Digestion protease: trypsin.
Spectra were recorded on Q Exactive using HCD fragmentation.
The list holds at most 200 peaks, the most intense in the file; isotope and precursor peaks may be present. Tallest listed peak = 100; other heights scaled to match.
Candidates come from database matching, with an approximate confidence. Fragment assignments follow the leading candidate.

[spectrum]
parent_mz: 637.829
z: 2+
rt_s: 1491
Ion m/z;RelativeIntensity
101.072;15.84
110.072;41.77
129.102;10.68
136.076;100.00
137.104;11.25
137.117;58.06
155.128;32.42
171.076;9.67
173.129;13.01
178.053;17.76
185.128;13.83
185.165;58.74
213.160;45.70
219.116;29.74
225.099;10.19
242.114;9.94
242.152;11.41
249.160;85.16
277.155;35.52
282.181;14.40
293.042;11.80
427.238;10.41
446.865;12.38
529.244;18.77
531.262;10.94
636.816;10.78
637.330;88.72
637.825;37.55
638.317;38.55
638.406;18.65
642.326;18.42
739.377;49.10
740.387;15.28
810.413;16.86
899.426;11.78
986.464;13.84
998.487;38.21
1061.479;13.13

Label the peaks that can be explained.
136.076: Imm-Y, 249.160: a2, 137.117: y1-H2O, 739.377: y7, 998.487: y10, 637.825: p++, 277.155: b2, 155.128: y1, 642.326: y6, 810.413: y8, 101.072: Imm-Q, 427.238: y4

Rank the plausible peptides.
LYTSAPNTSQGK(+8)
How sure: confident

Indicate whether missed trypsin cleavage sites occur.
None present.